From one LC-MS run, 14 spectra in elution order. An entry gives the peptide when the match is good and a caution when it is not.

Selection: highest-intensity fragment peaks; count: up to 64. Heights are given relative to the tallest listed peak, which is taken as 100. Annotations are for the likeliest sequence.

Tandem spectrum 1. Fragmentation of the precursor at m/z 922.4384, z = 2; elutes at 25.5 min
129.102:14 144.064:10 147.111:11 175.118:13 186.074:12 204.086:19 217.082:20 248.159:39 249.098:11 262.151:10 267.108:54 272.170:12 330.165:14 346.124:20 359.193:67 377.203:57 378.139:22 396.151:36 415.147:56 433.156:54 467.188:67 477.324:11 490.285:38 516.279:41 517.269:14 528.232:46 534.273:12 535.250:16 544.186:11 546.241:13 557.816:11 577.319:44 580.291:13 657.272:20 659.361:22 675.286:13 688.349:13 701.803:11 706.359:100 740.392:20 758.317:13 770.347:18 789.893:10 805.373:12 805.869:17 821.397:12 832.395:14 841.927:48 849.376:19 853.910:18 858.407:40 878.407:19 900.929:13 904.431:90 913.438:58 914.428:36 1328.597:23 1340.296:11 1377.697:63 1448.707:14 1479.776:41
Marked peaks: 129.102 -> y1-H2O; 147.111 -> y1; 249.098 -> b2-H2O; 267.108 -> b2; 378.139 -> b3-H2O; 396.151 -> b3; 467.188 -> b4; 516.279 -> y5; 546.241 -> b5-H2O; 758.317 -> b7; 770.347 -> b14++; 805.869 -> b15++; 849.376 -> b16++; 853.910 -> y16++; 913.438 -> prec-H2O++; 914.428 -> b8; 1328.597 -> b12; 1377.697 -> y13; 1448.707 -> y14
Top candidate: HEEAPGHRPTTN[+0.9840]PNASK [0.90]
Formula: C76H118N26O28
Matched intensity: 33%

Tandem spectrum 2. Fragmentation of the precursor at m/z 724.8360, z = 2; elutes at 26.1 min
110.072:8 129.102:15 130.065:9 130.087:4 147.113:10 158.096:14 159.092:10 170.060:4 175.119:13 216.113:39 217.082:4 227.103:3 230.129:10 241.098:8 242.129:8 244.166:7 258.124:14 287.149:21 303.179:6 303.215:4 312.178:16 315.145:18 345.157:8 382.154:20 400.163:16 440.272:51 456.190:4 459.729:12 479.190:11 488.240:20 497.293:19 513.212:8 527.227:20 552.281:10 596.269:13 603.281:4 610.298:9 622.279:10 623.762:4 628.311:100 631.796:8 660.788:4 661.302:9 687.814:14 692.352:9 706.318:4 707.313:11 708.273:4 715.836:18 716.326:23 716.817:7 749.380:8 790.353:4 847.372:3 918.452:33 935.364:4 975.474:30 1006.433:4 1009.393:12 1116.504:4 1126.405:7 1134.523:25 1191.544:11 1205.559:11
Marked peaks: 110.072 -> imm H; 129.102 -> y1-H2O; 130.087 -> y1-NH3; 147.113 -> y1; 159.092 -> imm W; 230.129 -> a2; 258.124 -> b2; 303.215 -> y2; 345.157 -> b3; 440.272 -> y3; 456.190 -> b4-H2O; 488.240 -> y7++; 596.269 -> y9++; 631.796 -> y10++; 715.836 -> prec-H2O++; 716.326 -> prec-NH3++; 749.380 -> y5; 975.474 -> y7; 1009.393 -> b8; 1191.544 -> y9
Top candidate: WASEPEH[+57.0215]DHRK [0.55] or WASEPEHD[+57.0215]HRK [0.05] or WASEPEHDH[+57.0215]RK [0.05] or none of these [0.35]

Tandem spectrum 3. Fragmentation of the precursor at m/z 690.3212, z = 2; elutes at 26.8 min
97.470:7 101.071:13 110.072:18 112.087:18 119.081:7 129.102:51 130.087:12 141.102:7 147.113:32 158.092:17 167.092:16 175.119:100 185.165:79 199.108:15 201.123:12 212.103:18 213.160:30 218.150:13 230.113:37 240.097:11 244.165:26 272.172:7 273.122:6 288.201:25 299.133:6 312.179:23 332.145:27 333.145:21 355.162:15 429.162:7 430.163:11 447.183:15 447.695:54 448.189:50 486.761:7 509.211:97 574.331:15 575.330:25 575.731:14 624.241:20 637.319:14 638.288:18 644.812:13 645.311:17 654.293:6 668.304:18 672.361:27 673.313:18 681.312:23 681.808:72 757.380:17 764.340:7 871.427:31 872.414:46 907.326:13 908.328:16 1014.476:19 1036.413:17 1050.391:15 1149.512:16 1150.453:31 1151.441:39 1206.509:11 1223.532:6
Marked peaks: 112.087 -> imm R-NH3; 158.092 -> y1-NH3; 175.119 -> y1; 185.165 -> a2; 213.160 -> b2; 447.695 -> y7++; 509.211 -> y4; 575.731 -> y10-NH3++; 624.241 -> y5; 681.312 -> prec-H2O++; 681.808 -> prec-NH3++; 871.427 -> b8; 1150.453 -> y10-NH3
Top candidate: LVTGDRNN[+0.9840]SSC[+57.0215]R [0.70] or none of these [0.30]

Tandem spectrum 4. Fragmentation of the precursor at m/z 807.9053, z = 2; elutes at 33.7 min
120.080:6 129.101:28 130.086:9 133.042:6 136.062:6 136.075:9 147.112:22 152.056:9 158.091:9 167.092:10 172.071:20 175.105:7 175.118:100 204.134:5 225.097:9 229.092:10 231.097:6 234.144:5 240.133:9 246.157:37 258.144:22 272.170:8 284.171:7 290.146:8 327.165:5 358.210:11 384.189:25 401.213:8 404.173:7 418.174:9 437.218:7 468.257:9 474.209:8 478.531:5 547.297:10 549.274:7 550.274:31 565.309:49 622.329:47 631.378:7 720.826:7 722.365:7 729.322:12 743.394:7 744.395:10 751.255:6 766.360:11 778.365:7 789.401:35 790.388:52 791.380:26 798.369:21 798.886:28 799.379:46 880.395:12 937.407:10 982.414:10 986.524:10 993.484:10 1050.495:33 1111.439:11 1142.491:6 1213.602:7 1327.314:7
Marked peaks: 129.101 -> y1-H2O; 130.086 -> y1-NH3; 147.112 -> y1; 172.071 -> b2; 284.171 -> y2; 468.257 -> y4; 547.297 -> y5-H2O; 565.309 -> y5; 722.365 -> y12++; 798.886 -> prec-H2O++; 799.379 -> prec-NH3++; 937.407 -> b8; 986.524 -> y8; 1050.495 -> b9
Top candidate: GNIETNH[+57.0215]NLPPSHK [0.65] or none of these [0.35]

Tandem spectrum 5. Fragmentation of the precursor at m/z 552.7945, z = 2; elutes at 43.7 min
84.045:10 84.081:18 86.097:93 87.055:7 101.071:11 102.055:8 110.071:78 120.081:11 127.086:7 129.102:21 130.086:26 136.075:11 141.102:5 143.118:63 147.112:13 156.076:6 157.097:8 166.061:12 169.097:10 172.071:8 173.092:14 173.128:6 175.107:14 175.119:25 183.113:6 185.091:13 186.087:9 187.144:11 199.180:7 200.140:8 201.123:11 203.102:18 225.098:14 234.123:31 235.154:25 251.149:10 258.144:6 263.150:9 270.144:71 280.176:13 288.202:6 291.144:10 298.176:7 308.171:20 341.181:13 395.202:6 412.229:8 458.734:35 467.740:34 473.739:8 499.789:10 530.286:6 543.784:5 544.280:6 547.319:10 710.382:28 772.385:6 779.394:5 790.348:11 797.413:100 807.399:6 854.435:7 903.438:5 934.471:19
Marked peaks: -
Top candidate: none found

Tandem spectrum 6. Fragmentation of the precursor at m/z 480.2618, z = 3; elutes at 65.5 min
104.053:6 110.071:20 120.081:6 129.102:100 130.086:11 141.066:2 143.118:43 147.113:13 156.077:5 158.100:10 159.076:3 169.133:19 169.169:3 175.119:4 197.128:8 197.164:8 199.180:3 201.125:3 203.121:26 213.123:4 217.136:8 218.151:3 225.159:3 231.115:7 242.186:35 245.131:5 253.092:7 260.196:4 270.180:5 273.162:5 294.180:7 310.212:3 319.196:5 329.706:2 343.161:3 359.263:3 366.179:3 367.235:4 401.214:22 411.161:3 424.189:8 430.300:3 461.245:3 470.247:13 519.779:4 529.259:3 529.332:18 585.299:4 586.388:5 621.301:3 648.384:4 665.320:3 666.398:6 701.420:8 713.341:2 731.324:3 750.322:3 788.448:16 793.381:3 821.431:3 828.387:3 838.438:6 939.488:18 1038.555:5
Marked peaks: 104.053 -> imm M; 110.071 -> imm H; 129.102 -> a1; 130.086 -> y1-NH3; 141.066 -> internal TG-H2O; 147.113 -> y1; 159.076 -> internal TG; 201.125 -> y2-NH3; 203.121 -> internal MV-CO; 217.136 -> internal IM-CO; 218.151 -> y2; 231.115 -> internal MV; 242.186 -> a2; 245.131 -> internal IM; 253.092 -> internal DH; 270.180 -> b2; 319.196 -> y3; 411.161 -> internal TGDH; 461.245 -> y9-H2O++; 470.247 -> y9++; 519.779 -> y10++; 529.332 -> y5; 585.299 -> y11++; 648.384 -> y6-H2O; 666.398 -> y6; 838.438 -> y8; 939.488 -> y9; 1038.555 -> y10
Top candidate: [+57.0215]-VIMVTGDHPITAK [0.70] or none of these [0.30]

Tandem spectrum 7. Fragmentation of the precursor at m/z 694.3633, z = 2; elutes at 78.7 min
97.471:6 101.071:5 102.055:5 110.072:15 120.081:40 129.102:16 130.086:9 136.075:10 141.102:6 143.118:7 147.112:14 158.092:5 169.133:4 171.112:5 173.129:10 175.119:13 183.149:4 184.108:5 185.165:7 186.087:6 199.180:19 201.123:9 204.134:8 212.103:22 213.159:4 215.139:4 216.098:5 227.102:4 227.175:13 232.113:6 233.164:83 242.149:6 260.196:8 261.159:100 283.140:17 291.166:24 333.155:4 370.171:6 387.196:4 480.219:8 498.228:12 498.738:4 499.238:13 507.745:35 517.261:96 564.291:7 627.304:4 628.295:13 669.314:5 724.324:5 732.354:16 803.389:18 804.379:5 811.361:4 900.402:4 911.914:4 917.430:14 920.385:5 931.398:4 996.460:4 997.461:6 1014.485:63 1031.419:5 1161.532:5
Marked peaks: 101.071 -> imm Q; 120.081 -> imm F; 129.102 -> y1-H2O; 130.086 -> y1-NH3; 147.112 -> y1; 158.092 -> internal NA-CO; 184.108 -> internal PN-CO; 186.087 -> internal NA; 199.180 -> internal LI-CO; 212.103 -> internal PN; 216.098 -> internal SQ; 227.175 -> internal LI; 233.164 -> a2; 261.159 -> b2; 283.140 -> internal PNA; 370.171 -> internal PNAS; 498.228 -> internal PNASQ; 498.738 -> y9-H2O++; 507.745 -> y9++; 517.261 -> y4; 564.291 -> y10++; 627.304 -> y5-H2O; 628.295 -> y5-NH3; 732.354 -> y6; 803.389 -> y7; 900.402 -> y8-NH3; 917.430 -> y8; 997.461 -> y9-NH3; 1014.485 -> y9
Top candidate: FLIPNASQPE[+57.0215]SK [0.30] or none of these [0.70]

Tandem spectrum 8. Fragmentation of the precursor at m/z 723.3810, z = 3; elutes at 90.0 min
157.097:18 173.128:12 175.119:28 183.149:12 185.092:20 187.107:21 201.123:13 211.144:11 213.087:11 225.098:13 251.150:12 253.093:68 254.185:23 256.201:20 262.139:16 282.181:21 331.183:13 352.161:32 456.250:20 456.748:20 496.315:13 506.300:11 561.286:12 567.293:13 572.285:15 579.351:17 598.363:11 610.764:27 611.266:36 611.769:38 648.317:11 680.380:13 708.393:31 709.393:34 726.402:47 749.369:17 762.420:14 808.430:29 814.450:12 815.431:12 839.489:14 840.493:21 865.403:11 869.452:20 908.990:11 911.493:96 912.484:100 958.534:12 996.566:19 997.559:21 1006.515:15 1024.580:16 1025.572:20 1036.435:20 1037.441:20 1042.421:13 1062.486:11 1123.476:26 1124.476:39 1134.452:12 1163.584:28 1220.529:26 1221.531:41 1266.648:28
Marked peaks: 175.119 -> y1; 225.098 -> a2; 253.093 -> b2; 352.161 -> b3; 456.748 -> y8++; 572.285 -> b9++; 815.431 -> y7; 869.452 -> b7; 908.990 -> y15++; 912.484 -> y8; 958.534 -> y16++; 1006.515 -> b8; 1025.572 -> y9
Top candidate: DHVYLQLHHLPPEQ[+0.9840]LATR [0.80] or none of these [0.20]

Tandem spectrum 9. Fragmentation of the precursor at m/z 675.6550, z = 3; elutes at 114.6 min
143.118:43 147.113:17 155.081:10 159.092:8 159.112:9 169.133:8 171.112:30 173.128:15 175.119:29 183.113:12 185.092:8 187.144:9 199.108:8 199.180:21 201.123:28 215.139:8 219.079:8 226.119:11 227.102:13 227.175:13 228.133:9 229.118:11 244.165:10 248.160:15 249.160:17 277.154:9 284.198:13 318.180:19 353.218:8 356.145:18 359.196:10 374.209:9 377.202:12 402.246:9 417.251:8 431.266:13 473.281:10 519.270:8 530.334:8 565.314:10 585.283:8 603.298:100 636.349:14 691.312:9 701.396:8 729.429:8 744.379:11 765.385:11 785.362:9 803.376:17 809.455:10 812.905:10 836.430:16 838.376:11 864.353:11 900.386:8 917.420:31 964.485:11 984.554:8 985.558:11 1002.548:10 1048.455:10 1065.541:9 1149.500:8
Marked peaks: 143.118 -> a2; 147.113 -> y1; 171.112 -> b2; 248.160 -> y2; 284.198 -> b3; 353.218 -> b4-H2O; 356.145 -> internal PEE; 359.196 -> y3-H2O; 377.202 -> y3; 585.283 -> y5-H2O; 603.298 -> y5; 785.362 -> y7-H2O; 803.376 -> y7; 900.386 -> y8-NH3; 917.420 -> y8; 1048.455 -> y9; 1149.500 -> y10
Top candidate: AVISM[+15.9949]LNETMNEAPEETK isolated at M+2 [0.95]
Formula: C83H139N21O33S2
Matched intensity: 40%

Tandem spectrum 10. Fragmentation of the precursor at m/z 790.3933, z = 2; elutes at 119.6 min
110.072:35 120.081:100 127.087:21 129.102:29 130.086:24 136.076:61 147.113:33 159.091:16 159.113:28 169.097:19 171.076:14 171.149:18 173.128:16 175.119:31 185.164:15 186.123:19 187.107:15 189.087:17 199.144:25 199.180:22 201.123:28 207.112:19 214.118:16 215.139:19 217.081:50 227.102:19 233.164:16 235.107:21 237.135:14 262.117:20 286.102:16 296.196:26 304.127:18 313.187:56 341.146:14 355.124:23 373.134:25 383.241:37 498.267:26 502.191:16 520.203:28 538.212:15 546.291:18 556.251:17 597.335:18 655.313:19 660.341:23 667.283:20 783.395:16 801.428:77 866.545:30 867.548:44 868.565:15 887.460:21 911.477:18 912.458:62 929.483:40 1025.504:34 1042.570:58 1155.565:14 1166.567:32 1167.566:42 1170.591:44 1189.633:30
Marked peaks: 110.072 -> imm H; 120.081 -> imm F; 129.102 -> y1-H2O; 130.086 -> y1-NH3; 147.113 -> y1; 189.087 -> a2; 217.081 -> b2; 286.102 -> b3-H2O; 373.134 -> b4-H2O; 383.241 -> y3; 498.267 -> y4; 520.203 -> b5-H2O; 538.212 -> b5; 597.335 -> y5; 801.428 -> y7; 911.477 -> y8-H2O; 912.458 -> y8-NH3; 929.483 -> y8; 1042.570 -> y9; 1189.633 -> y10
Top candidate: TN[+0.9840]SSFIQGFVDHVK [0.90]
Formula: C71H106N18O23
Matched intensity: 41%

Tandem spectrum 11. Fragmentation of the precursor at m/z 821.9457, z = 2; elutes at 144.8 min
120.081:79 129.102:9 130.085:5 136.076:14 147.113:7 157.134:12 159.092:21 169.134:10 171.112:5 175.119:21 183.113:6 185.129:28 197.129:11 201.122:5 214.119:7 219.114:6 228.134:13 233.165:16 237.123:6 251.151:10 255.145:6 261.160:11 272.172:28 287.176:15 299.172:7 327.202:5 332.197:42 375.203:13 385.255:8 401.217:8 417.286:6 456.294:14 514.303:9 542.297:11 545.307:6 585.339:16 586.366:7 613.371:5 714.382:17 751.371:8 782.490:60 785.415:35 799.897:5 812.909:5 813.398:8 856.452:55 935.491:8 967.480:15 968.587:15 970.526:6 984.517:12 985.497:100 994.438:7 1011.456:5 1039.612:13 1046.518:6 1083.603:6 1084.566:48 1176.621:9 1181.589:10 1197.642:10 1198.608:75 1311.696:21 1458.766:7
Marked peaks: 120.081 -> imm F; 157.134 -> a2; 175.119 -> y1; 185.129 -> b2; 214.119 -> internal NV; 219.114 -> internal AF; 228.134 -> internal LN; 233.165 -> internal FL-CO; 255.145 -> y2-NH3; 261.160 -> internal FL; 272.172 -> y2; 327.202 -> internal LNV; 332.197 -> b3; 375.203 -> internal FLN; 385.255 -> y3; 456.294 -> y4; 542.297 -> b5-NH3; 585.339 -> y5; 714.382 -> y6; 785.415 -> y7; 856.452 -> y8; 967.480 -> y9-H2O; 985.497 -> y9; 1084.566 -> y10; 1181.589 -> y11-NH3; 1198.608 -> y11; 1311.696 -> y12; 1458.766 -> y13
Top candidate: LAFLNVQ[+0.9840]AAEEALPR [0.99]
Formula: C74H119N19O23
Matched intensity: 67%

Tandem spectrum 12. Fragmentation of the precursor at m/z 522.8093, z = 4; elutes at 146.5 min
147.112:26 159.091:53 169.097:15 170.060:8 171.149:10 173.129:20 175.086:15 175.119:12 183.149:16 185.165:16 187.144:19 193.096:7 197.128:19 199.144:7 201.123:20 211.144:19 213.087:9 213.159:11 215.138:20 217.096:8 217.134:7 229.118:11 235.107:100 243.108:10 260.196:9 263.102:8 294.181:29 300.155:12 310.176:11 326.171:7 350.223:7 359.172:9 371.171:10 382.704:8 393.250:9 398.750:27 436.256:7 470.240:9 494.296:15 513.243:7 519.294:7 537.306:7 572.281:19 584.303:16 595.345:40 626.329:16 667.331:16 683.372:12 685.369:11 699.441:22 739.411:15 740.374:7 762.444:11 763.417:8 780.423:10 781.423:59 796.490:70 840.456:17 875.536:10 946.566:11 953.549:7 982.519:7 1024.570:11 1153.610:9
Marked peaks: 147.112 -> y1; 185.165 -> a2; 213.159 -> b2; 260.196 -> y2; 294.181 -> internal VPP; 300.155 -> internal LAD; 310.176 -> b3-NH3; 326.171 -> internal DPL; 350.223 -> y6++; 398.750 -> y7++; 436.256 -> internal PPQL; 537.306 -> internal PPQLT; 584.303 -> b5; 683.372 -> b6; 699.441 -> y6; 796.490 -> y7; 982.519 -> b9
Top candidate: LVNQEVLADPLVPPQLTIK isolated at M+1 [0.90]
Formula: C96H163N23O28
Matched intensity: 28%

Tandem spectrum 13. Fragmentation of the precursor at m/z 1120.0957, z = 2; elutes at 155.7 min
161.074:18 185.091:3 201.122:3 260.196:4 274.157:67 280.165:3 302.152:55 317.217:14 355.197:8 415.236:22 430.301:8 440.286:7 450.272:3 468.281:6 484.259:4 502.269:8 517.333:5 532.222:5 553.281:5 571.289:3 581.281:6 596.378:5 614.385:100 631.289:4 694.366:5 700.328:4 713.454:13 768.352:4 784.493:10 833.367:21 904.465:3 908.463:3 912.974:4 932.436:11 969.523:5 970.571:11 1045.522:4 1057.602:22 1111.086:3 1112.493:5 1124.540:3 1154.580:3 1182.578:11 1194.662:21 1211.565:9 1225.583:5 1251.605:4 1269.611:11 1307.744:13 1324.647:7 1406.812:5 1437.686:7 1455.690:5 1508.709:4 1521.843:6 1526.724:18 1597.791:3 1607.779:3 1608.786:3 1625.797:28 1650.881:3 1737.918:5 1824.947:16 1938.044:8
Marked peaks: 161.074 -> a1; 185.091 -> internal PS; 201.122 -> internal IS; 260.196 -> y2; 274.157 -> a2; 302.152 -> b2; 317.217 -> y3; 355.197 -> internal AVPS; 415.236 -> b3; 430.301 -> y4; 468.281 -> internal PSLGL; 484.259 -> b4-H2O; 502.269 -> b4; 517.333 -> y5; 571.289 -> b5-H2O; 596.378 -> y6-H2O; 614.385 -> y6; 700.328 -> b6-H2O; 713.454 -> y7; 784.493 -> y8; 833.367 -> b7; 904.465 -> y17-NH3++; 912.974 -> y17++; 932.436 -> b8; 969.523 -> y18++; 970.571 -> y9; 1045.522 -> b9; 1057.602 -> y10; 1111.086 -> prec-H2O++; 1154.580 -> a10; 1182.578 -> b10; 1194.662 -> y11; 1251.605 -> b11-H2O; 1269.611 -> b11; 1307.744 -> y12; 1406.812 -> y13; 1437.686 -> b12-H2O; 1455.690 -> b12; 1508.709 -> b13-H2O; 1521.843 -> y14; 1526.724 -> b13; 1597.791 -> a14; 1607.779 -> b14-H2O; 1608.786 -> b14-H2O 13C; 1625.797 -> b14; 1650.881 -> y15; 1737.918 -> y16; 1824.947 -> y17; 1938.044 -> y18
Top candidate: [+57.0215]-MLISSEDVLHSWAVPSLGLK [0.50] or M[+57.0215]LISSEDVLHSWAVPSLGLK [0.10] or none of these [0.40]

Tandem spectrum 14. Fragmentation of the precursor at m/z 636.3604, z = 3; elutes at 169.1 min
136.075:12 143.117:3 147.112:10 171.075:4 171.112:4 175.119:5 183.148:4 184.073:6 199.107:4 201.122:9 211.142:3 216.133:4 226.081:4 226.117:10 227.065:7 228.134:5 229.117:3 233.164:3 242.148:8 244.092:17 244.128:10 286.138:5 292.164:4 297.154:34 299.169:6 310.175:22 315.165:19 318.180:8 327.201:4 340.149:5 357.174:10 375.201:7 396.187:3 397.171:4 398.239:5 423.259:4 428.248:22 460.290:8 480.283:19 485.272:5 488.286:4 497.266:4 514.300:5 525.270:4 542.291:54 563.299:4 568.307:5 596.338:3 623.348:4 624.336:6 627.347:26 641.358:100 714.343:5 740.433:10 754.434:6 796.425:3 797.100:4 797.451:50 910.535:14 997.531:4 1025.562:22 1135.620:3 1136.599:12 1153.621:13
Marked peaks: 136.075 -> imm Y; 143.117 -> internal LG-CO; 147.112 -> y1; 171.112 -> internal LG; 201.122 -> internal DL-CO; 216.133 -> a2; 226.117 -> b2-H2O; 228.134 -> internal LN; 229.117 -> internal DL; 242.148 -> internal LQ; 244.092 -> internal QD; 244.128 -> b2; 286.138 -> internal DLG; 292.164 -> y2-H2O; 297.154 -> b3-H2O; 299.169 -> internal ALN; 310.175 -> y2; 315.165 -> b3; 318.180 -> internal GLF; 327.201 -> internal LNV; 357.174 -> internal LQD; 375.201 -> internal GLFG; 398.239 -> internal ALNV; 423.259 -> y3; 428.248 -> b4; 480.283 -> y4; 525.270 -> b5-NH3; 542.291 -> b5; 568.307 -> y10-H2O++; 623.348 -> b6-H2O; 624.336 -> b6-NH3; 627.347 -> y5; 641.358 -> b6; 740.433 -> y6; 797.451 -> y7; 910.535 -> y8; 997.531 -> b9; 1025.562 -> y9; 1135.620 -> y10-H2O; 1136.599 -> y10-NH3; 1153.621 -> y10
Top candidate: [+57.0215]-VSALNVLQDLGLFGLYK [0.70] or none of these [0.30]

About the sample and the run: The sample was obtained from Mus musculus. Conditions of this sample: genotype: wild type. Enzyme used for proteolysis: trypsin. Data were collected with HCD fragmentation on Q Exactive Plus.